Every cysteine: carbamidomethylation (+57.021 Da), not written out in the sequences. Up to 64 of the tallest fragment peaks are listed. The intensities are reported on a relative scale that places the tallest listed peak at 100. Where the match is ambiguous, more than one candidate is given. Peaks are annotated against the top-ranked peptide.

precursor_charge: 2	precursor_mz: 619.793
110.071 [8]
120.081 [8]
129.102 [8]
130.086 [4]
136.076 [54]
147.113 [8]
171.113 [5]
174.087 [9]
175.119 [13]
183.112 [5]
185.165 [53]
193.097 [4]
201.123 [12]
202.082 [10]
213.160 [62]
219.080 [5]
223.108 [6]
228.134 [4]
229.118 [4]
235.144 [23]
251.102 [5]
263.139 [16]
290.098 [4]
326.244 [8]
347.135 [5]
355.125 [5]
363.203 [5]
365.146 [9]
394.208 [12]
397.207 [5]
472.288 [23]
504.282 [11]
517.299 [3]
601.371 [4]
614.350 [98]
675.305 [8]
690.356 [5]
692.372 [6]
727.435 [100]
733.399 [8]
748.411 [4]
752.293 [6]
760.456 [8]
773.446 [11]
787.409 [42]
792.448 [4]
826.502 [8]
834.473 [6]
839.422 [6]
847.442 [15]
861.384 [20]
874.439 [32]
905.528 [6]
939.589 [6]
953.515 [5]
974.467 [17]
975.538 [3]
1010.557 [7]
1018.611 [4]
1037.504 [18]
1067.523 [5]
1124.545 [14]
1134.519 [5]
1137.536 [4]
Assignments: 175.119 = y1 | 504.282 = y4 | 690.356 = y5 | 787.409 = y6 | 394.208 = y6^2+ | 874.439 = y7 | 1037.504 = y8 | 1124.545 = y9 | 202.082 = b2 | 365.146 = b3 | 347.135 = b3-18 | 174.087 = a2 | 136.076 = Y immonium
Possible sequences:
- NSYSPWTLDR (99%)
Elemental formula: C55H79N15O18; Matched intensity: 26%; Source protein: Uncharacterized protein LOC107793165 (LOC107793165, A0A1S4A2X0); Location: 232-241; Precursor neutral mass: 1237.571 Da; Residues whose order the peaks leave open: T7-D9

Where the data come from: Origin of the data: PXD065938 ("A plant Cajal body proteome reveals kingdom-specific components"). Organism of origin: Nicotiana benthamiana. Experimental condition: material: leaf nuclear fractions and isolated Cajal bodies; extract: fluorescence-activated sorted nuclei and particles, crosslink reversed; method: label-free, Orbitrap Exploris 480, top20 HCD; pooled peak list. Peptides were produced with trypsin as the protease. These are deconvoluted peaks, so an ion of higher charge, the precursor included, can appear at its 1+ m/z.